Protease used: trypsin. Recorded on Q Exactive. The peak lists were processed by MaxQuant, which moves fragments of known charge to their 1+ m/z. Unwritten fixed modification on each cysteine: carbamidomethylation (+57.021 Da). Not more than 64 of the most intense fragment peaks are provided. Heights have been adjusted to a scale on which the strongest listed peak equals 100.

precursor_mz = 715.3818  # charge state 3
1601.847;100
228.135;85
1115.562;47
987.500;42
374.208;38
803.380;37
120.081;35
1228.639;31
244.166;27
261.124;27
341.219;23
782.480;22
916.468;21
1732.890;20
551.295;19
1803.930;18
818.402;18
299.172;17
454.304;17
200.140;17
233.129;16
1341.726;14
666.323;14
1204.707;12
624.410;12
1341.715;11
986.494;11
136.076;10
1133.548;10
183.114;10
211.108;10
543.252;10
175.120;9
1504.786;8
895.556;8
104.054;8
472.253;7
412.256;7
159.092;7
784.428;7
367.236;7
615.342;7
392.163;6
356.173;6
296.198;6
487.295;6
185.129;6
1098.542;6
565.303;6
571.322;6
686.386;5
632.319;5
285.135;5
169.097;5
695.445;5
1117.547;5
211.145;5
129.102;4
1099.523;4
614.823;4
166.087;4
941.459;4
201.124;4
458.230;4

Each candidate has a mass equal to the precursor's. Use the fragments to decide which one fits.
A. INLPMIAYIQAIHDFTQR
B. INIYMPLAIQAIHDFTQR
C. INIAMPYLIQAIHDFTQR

C, namely INIAMPYLIQAIHDFTQR. Matched b and y ions stand at 12 for A, 12 for B and 17 for C.

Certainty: confident
Peak annotations: 175.120 [y1] | 551.295 [y4] | 666.323 [y5] | 803.380 [y6] | 916.468 [y7] | 987.500 [y8] | 1115.562 [y9] | 1228.639 [y10] | 614.823 [y10 2+] | 1341.726 [y11] | 1504.786 [y12] | 1601.847 [y13] | 1732.890 [y14] | 1803.930 [y15] | 228.135 [b2] | 341.219 [b3] | 412.256 [b4] | 1098.542 [y9-NH3] | 211.108 [b2-NH3] | 200.140 [a2] | 185.129 [internal IA] | 233.129 [internal PY-CO] | 261.124 [internal PY] | 299.172 [internal NIA] | 374.208 [internal PYL] | 392.163 [internal MPY] | 487.295 [internal PYLI] | 686.386 [internal PYLIQA] | 104.054 [immonium M] | 120.081 [immonium F] | 136.076 [immonium Y]